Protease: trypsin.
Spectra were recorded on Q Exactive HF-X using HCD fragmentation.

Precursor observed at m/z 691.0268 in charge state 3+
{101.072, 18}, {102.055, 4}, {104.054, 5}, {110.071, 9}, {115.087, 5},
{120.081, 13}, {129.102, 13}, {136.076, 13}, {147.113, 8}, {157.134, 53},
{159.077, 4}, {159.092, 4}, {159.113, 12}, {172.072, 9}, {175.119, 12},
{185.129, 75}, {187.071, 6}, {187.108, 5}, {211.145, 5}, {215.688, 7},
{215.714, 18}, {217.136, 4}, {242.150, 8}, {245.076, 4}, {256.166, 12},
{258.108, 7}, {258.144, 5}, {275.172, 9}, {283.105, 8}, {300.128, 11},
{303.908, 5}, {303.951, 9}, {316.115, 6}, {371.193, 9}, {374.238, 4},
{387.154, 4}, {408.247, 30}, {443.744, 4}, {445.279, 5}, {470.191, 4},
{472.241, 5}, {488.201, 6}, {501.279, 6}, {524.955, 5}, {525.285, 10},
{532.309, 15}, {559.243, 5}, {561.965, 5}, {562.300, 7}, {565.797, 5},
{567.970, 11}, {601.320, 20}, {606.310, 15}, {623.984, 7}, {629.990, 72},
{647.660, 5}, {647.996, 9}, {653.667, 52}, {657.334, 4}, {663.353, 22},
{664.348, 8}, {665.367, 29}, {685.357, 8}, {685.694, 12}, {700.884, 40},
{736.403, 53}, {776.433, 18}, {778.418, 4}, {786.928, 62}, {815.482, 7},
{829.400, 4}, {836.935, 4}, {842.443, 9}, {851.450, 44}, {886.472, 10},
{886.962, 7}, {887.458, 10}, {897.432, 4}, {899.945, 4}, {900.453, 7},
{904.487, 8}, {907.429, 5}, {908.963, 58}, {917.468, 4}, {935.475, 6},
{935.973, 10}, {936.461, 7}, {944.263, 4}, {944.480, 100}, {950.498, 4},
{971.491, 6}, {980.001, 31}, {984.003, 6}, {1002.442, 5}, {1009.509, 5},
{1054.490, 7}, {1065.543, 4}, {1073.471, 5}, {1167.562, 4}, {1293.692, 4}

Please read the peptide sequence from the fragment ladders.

For the precursor at m/z 691.0268 in charge state 3+, the neutral mass is 2070.059 Da.

Reading from the C-terminal end, the y series starts at water plus a proton (19.018):
y1 147.113: +128.095 = K
y2 275.172: +128.059 = Q
y3 374.238: +99.066 = V
y4 445.279: +71.041 = A
y5 532.309: +87.030 = S
y6 663.353: +131.044 = M
y7 776.433: +113.080 = L/I
y8 904.487: +128.054 = Q
y? 1293.692: +389.205 = an unassigned stretch
Mass difference, last y ion to MH+: 777.37 = an unassigned stretch

b ions read from the N-terminal end; the starting point is a proton (1.007):
b2 172.072: +171.065 = tentatively G + N, order unknown
b3 300.128: +128.056 = Q
b? 907.429: +607.301 = an unassigned stretch
b? 1054.490: +147.061 = F
b? 1167.562: +113.072 = L/I

Across the two ladders, b 300.128 to the complement of y 1293.692: 478.25 = an unassigned stretch
Across the two ladders, b 907.429 to the complement of y 1293.692: 129.05 = E

Combined: [gap 171.065]Q[gap 478.25]EFLQLMSAVQK. These steps give only the mass of each gap. Mass does not tell L from I, so L stands for either.

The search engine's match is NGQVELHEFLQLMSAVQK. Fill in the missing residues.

171.065: NG, 171.064 by calculation
478.25: VELH, 478.254 by calculation
The peptide's calculated mass is 2070.057 Da.

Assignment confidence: 99%
Fragment matches: 147.113 -> y1 | 275.172 -> y2 | 374.238 -> y3 | 445.279 -> y4 | 532.309 -> y5 | 663.353 -> y6 | 776.433 -> y7 | 904.487 -> y8 | 1293.692 -> y11 | 836.935 -> y14^2 | 886.472 -> y15^2 | 950.498 -> y16^2 | 172.072 -> b2 | 300.128 -> b3 | 907.429 -> b8 | 1054.490 -> b9 | 1167.562 -> b10 | 129.102 -> y1-H2O | 258.144 -> y2-NH3 | 887.458 -> y8-NH3 | 443.744 -> y8-H2O^2 | 283.105 -> b3-NH3 | 685.357 -> p-NH3^3 | 101.072 -> imm Q | 102.055 -> imm E | 104.054 -> imm M | 110.071 -> imm H | 120.081 -> imm F | 685.694 -> p-NH3^3+i